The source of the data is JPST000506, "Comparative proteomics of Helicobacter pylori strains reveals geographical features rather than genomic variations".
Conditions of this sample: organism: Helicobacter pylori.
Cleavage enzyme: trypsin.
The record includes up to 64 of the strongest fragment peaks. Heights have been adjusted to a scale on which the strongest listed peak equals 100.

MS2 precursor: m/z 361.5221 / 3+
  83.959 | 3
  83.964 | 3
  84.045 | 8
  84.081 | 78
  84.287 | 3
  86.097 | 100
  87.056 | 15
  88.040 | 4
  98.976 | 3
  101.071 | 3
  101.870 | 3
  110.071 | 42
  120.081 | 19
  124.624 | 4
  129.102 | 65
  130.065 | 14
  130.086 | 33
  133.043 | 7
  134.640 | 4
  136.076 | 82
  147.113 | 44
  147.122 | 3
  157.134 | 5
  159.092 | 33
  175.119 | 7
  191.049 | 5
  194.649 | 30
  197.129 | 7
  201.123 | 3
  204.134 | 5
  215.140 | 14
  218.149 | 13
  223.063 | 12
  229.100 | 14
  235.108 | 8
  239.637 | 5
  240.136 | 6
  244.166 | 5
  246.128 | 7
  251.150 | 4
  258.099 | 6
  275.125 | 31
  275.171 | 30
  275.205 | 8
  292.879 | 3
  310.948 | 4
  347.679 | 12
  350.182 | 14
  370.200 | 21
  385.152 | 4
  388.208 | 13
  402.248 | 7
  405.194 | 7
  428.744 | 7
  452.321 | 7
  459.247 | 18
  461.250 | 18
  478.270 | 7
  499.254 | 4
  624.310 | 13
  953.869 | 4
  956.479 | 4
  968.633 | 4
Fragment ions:
m/z 86.097: L/I immonium
m/z 136.076: Y immonium
m/z 84.081: K-NH3 immonium
m/z 129.102: y1-H2O
m/z 147.113: y1
m/z 110.071: H immonium
m/z 130.086: y1-NH3
m/z 159.092: W immonium
m/z 275.125: b2
m/z 275.171: y3
m/z 370.200: b3-H2O
m/z 461.250: y4
m/z 459.247: b4
m/z 624.310: y5
m/z 388.208: b3
m/z 218.149: y2
m/z 235.108: int(AY)
m/z 251.150: int(HL)
m/z 201.123: y2-NH3
Proposed peptide: HHLAYWGAK (confidence 99%)
Modified residues: none
Elemental formula: C52H71N15O11
Precursor mass error: -1.2 ppm
Matched intensity: 67%
Bonds covered: 7 of 8
Precursor neutral mass: 1081.544 Da
Stretches of unproven order: none